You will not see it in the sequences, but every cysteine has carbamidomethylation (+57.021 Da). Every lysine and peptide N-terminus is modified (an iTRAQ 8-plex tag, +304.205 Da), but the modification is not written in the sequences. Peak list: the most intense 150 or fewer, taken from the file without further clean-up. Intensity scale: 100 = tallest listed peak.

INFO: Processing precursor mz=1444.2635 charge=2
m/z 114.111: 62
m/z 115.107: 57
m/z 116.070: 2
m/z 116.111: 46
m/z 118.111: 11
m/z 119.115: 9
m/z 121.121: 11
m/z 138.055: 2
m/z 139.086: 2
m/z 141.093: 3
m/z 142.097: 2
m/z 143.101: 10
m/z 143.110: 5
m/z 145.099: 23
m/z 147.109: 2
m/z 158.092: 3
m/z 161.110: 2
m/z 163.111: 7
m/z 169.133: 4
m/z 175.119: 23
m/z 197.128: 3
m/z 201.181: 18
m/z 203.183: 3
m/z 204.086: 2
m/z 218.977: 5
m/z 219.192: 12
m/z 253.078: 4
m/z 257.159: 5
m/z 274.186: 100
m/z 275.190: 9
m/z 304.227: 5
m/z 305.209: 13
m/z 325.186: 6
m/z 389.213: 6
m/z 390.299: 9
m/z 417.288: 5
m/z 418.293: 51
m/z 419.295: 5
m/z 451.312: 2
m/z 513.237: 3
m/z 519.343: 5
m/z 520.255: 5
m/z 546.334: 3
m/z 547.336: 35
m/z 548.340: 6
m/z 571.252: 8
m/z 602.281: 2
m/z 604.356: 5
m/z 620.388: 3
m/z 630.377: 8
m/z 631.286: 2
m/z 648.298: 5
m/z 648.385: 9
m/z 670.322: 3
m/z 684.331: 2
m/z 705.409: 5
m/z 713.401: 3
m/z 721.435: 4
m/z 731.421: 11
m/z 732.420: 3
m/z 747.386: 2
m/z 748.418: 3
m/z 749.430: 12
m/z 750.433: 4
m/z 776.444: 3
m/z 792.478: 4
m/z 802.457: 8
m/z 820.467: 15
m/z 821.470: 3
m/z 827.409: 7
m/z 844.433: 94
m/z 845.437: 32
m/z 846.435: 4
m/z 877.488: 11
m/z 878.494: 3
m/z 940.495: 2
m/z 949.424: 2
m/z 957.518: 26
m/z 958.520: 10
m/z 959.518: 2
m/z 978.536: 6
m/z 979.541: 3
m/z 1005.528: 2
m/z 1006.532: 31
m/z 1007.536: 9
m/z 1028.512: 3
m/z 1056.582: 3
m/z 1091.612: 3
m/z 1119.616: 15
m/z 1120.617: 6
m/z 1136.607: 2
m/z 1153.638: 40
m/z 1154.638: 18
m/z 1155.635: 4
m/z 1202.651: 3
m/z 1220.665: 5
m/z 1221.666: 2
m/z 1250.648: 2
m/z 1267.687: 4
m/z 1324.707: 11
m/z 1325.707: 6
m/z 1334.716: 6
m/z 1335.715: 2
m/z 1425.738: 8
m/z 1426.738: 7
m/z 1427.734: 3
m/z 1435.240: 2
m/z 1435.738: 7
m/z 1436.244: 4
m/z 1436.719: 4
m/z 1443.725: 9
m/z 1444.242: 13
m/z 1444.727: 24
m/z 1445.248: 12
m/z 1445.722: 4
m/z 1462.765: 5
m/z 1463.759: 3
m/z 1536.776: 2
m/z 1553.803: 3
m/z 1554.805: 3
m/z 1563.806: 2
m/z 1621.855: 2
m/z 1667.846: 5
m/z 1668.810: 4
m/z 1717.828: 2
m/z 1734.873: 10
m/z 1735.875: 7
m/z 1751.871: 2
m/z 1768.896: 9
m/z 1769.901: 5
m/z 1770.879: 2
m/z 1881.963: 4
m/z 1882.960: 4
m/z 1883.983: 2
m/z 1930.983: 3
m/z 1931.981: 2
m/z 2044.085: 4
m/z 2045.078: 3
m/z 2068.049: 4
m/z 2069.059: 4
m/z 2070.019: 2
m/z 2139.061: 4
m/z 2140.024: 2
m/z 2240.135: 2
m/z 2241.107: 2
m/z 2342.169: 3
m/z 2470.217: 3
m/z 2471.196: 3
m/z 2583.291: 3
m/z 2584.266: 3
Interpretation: LETTAGEITNQTGNPVLPVQMDVR (0.99)
Elemental formula: C116[13C]7H207N34[15N]O42S | Theoretical neutral mass: 2886.5064 Da | Intensity explained: 81% | Bonds covered: 22 of 23 | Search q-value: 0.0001 | Protein: 2,4-dienoyl-CoA reductase, mitochondrial (C7M84_014003, A0A423SUJ8) | Protein positions: 102-125 | Order not shown by the fragments: V19-Q20
Labelled peaks: y1 (175.119), y2 (274.186), y3 (389.213), y4 (520.255), y6 (747.386), y7 (844.433), y8 (957.518), y9 (1056.582), y10 (1153.638), y11 (1267.687), y12 (1324.707), y13 (1425.738), y14 (1553.803), y15 (1667.846), y16 (1768.896), y17 (1881.963), y19 (2068.049), y20 (2139.061), y21 (2240.135), y23 (2470.217), b1 (418.293), b2 (547.336), b3 (648.385), b4 (749.430), b5 (820.467), b6 (877.488), b7 (1006.532), b8 (1119.616), b9 (1220.665), b10 (1334.716), b11 (1462.765), b12 (1563.806), b14 (1734.873), b16 (1930.983), b17 (2044.085), y1-17 (158.092), y2-17 (257.159), y5-17 (631.286), y7-17 (827.409), y8-17 (940.495), y10-17 (1136.607), y11-17 (1250.648), y14-17 (1536.776), y16-17 (1751.871), b3-18 (630.377), b4-18 (731.421), b5-18 (802.457), b9-18 (1202.651), b14-17 (1717.828), a1 (390.299), a2 (519.343), a3 (620.388), a4 (721.435), a5 (792.478), a7 (978.536), precursor-18^2+ (1435.240), precursor-17^2+ (1435.738), internal PV-28 (169.133), internal PV (197.128), internal PVQ (325.186), internal PVQMD (571.252), internal PVQMDV (670.322), whole tag (305.209), tag reporter (114.111), tag reporter (115.107), tag reporter (116.111), tag reporter (118.111), tag reporter (119.115), tag reporter (121.121), y2 isotope (275.190), b1 isotope (419.295), b2 isotope (548.340), b4-18 isotope (732.420), b4 isotope (750.433), b5 isotope (821.470), y7 isotope (845.437), y7 2nd isotope (846.435), b6 isotope (878.494), y8 isotope (958.520), y8 2nd isotope (959.518), a7 isotope (979.541), b7 isotope (1007.536), b8 isotope (1120.617), y10 isotope (1154.638), y10 2nd isotope (1155.635), b9 isotope (1221.666), y12 isotope (1325.707), b10 isotope (1335.715), y13 isotope (1426.738), y13 2nd isotope (1427.734), precursor-17^2+ isotope (1436.244), b11 isotope (1463.759), y14 isotope (1554.805), b14 isotope (1735.875), y16 isotope (1769.901), y17 isotope (1882.960), b16 isotope (1931.981), b17 isotope (2045.078), y19 isotope (2069.059)

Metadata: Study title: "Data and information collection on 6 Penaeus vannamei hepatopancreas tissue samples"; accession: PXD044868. The sample comes from Penaeus vannamei. Recorded for this sample: material: hepatopancreas; treatment: white spot syndrome virus infection; time: 12 h post infection. Peptides were produced with trypsin as the protease. The instrument was Q Exactive HF.